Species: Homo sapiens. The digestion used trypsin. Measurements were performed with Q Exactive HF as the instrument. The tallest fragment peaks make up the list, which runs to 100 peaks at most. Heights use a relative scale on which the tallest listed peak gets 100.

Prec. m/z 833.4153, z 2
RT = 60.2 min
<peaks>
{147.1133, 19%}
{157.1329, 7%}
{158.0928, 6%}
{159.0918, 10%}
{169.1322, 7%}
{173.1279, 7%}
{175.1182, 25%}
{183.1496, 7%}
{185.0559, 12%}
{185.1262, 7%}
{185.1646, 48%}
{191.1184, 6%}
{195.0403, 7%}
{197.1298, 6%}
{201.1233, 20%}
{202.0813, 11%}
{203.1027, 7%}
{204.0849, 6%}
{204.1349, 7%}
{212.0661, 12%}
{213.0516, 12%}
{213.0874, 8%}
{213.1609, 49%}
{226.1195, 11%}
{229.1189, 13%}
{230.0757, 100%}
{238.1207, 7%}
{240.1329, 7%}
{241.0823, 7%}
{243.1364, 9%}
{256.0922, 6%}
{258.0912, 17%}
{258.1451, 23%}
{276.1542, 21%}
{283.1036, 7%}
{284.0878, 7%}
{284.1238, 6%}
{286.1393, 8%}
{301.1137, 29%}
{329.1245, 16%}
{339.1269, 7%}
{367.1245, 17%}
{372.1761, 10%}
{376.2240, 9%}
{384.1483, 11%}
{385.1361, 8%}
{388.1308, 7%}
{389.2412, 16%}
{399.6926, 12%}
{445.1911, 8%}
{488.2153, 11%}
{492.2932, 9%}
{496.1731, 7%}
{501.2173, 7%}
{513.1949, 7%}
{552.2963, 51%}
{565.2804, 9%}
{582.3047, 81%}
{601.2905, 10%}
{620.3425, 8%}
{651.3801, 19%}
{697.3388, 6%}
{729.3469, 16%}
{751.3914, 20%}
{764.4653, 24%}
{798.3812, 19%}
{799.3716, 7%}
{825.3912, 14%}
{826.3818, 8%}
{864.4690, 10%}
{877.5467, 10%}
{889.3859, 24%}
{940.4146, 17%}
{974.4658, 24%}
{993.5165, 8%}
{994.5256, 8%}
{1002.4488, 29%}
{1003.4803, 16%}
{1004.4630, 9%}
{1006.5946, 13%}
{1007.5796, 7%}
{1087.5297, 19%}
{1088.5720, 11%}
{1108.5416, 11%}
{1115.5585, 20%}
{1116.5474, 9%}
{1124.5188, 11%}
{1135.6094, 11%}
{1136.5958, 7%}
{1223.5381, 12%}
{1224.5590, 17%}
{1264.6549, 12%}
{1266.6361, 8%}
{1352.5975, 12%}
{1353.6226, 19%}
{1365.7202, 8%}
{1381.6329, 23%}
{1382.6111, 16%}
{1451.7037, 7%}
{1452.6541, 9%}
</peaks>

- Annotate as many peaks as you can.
  - y1, 147.1133
- y2, 276.1542
- y3, 389.2412
- y4, 552.2963
- y5, 651.3801
- y6, 764.4653
- y7, 877.5467
- y8, 1006.5946
- y9, 1135.6094
- y10, 1264.6549
- y11, 1365.7202
- b2, 230.0757
- b3, 301.1137
- y2-H2O, 258.1451
- b2-H2O, 212.0661
- b2-NH3, 213.0516
- b3-H2O, 283.1036
- b3-NH3, 284.0878
- b4-H2O, 384.1483
- b4-NH3, 385.1361
- b5-H2O, 513.1949
- a2, 202.0813
- int. EEI, 372.1761
- int. LVY, 376.2240
- int. EEEI, 501.2173

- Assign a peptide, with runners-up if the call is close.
    DNATEEEILVYLEK [99%]

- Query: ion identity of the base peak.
  That peak, m/z 230.0757, is b2: the first 2 residues (DN), charge 1+.

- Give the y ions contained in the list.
  y1, y2, y3, y4, y5, y6, y7, y8, y9, y10 and y11.

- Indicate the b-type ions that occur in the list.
  b2 and b3.